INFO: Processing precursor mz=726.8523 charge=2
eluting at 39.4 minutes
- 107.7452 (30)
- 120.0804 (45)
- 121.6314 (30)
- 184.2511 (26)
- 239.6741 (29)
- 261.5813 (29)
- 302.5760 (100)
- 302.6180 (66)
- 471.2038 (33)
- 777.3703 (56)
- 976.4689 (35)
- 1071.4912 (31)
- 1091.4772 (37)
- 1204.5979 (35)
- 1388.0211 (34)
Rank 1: FTLDAQGSTVEER, fairly confident
Modified residues: none
Calculated mass: 1451.6892 Da
Precursor mass error: +0.6 ppm
Share of listed intensity explained: 34%
Backbone bonds with an ion: 4 of 12
Protein's organism: Aspergillus brasiliensis
Precursor neutral mass: 1451.690 Da
Explained peaks:
- 107.7452 (30) [unassigned]
- 120.0804 (45) [imm. F]
- 121.6314 (30) [unassigned]
- 184.2511 (26) [unassigned]
- 239.6741 (29) [unassigned]
- 261.5813 (29) [unassigned]
- 302.5760 (100) [unassigned]
- 302.6180 (66) [unassigned]
- 471.2038 (33) [unassigned]
- 777.3703 (56) [y7]
- 976.4689 (35) [y9]
- 1071.4912 (31) [unassigned]
- 1091.4772 (37) [y10]
- 1204.5979 (35) [y11]
- 1388.0211 (34) [unassigned]

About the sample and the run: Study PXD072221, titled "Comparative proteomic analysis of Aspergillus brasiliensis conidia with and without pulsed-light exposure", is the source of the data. The sample derives from Aspergillus brasiliensis CBS 101740. Recorded for this sample: strain: CBS 101740; material: conidia; treatment: untreated control; dose: 0 J/cm2. Proteolysis was carried out with trypsin. The peptides were measured on Q Exactive HF.